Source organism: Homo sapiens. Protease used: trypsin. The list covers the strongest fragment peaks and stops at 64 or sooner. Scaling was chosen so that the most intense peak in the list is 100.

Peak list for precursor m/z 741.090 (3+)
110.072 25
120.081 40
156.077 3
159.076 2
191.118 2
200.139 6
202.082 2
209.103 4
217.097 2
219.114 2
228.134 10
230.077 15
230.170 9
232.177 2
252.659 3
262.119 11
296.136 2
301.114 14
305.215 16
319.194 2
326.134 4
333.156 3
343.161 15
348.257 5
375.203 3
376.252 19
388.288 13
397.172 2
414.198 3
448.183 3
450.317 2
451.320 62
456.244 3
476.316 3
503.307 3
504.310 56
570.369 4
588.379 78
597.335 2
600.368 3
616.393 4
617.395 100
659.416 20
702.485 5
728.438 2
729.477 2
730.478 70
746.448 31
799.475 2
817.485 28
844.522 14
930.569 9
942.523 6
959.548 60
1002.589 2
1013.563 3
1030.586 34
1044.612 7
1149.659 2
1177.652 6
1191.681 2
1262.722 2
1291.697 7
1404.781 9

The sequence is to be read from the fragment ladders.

At charge 3+, a precursor m/z of 741.090 gives a neutral mass of 2220.248 Da.

y-ion series, C-terminus onward, starting at 19.018 (water plus a proton):
y1 451.320: +432.302 = K(+304.21)
y2 588.379: +137.059 = H
y3 659.416: +71.037 = A
y4 746.448: +87.032 = S
y5 817.485: +71.037 = A
y6 930.569: +113.084 = L/I
y7 1044.612: +114.043 = N
y8 1191.681: +147.069 = F
y9 1262.722: +71.041 = A
What remains between the final y ion and the whole peptide (MH+)? 958.53 = unidentified residues

Take a proton (1.007) as the start and read the b series from the N-terminus:
b1 376.252: +375.245 = A with the terminal +304.21
b2 504.310: +128.058 = Q
b3 617.395: +113.085 = L/I
b4 730.478: +113.083 = L/I
b5 844.522: +114.044 = N
b6 959.548: +115.026 = D
b7 1030.586: +71.038 = A
b8 1177.652: +147.066 = F
b9 1291.697: +114.045 = N
b10 1404.781: +113.084 = L/I

The matched peptide reads [+304.2071]-AQIINDAFNLASAHK[+304.2071] and has a calculated mass of 2220.251 Da. Caveat: nothing in these steps tells L from I.

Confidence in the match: very strong
Peak identities: immonium H at 110.072; immonium F at 120.081; internal AS at 159.076; internal AF-28 at 191.118; internal IN-28 at 200.139; internal ND-28 at 202.082; internal AH at 209.103; internal AF at 219.114; internal IN at 228.134; internal ND at 230.077; internal FN at 262.119; internal SAH at 296.136; internal NDA at 301.114; cleaved tag at 305.215; internal AFN at 333.156; internal IND at 343.161; a1 at 348.257; internal FNL at 375.203; b1 at 376.252; internal INDA at 414.198; internal NDAF at 448.183; y1 at 451.320; internal IIND at 456.244; a2 at 476.316; b2 at 504.310; y2-18 at 570.369; y2 at 588.379; b3-17 at 600.368; b3 at 617.395; y3 at 659.416; a4 at 702.485; y4-18 at 728.438; b4 at 730.478; y4 at 746.448; y5-18 at 799.475; y5 at 817.485; b5 at 844.522; y6 at 930.569; b6-17 at 942.523; b6 at 959.548; a7 at 1002.589; b7-17 at 1013.563; b7 at 1030.586; y7 at 1044.612; a8 at 1149.659; b8 at 1177.652; y8 at 1191.681; y9 at 1262.722; b9 at 1291.697; b10 at 1404.781